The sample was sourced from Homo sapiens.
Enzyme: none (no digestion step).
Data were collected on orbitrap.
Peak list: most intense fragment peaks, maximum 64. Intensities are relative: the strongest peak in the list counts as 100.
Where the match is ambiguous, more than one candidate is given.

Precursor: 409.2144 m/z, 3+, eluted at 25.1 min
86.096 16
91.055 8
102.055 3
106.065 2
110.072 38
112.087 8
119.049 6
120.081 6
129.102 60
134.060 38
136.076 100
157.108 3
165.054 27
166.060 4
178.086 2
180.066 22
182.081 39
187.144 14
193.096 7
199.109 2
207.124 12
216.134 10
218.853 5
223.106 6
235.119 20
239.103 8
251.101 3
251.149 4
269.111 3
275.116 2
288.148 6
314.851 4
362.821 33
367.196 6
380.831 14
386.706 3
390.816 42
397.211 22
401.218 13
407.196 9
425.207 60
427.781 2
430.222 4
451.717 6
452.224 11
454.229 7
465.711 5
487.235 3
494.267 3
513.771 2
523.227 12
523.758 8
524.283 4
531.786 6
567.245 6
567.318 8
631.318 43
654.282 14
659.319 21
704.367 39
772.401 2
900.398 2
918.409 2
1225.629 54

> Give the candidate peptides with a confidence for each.
RMHPHLSKGY
How sure: 0.99

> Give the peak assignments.
imm Y 136.076
b3 425.207
precursor 1225.629
y1 182.081
y6 704.367
imm H 110.072
a3 397.211
b5 659.319
internal-HP 235.119
imm L/I 86.096
y7++ 401.218
internal-HP-CO 207.124
internal-SK 216.134
b3-H2O 407.196
imm R-NH3 112.087
y5 567.318
y2 239.103
y4 454.229
b2 288.148
y3 367.196
b7++ 430.222
internal-HL 251.149
b6++ 386.706
b8++ 494.267
b9-H2O++ 513.771
b6 772.401

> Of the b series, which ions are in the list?
b2, b3, b5, b6, b7 and b8.

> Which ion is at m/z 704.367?
m/z 704.367 = y6; the last 6 residues (HLSKGY), charge 1+.

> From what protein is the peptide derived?
RNA-binding protein with serine-rich domain 1 (RNPS1, Q15287), residues 196 to 205.

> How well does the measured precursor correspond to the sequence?
Since the calculated m/z is 409.2135, the error works out to +2.3 ppm.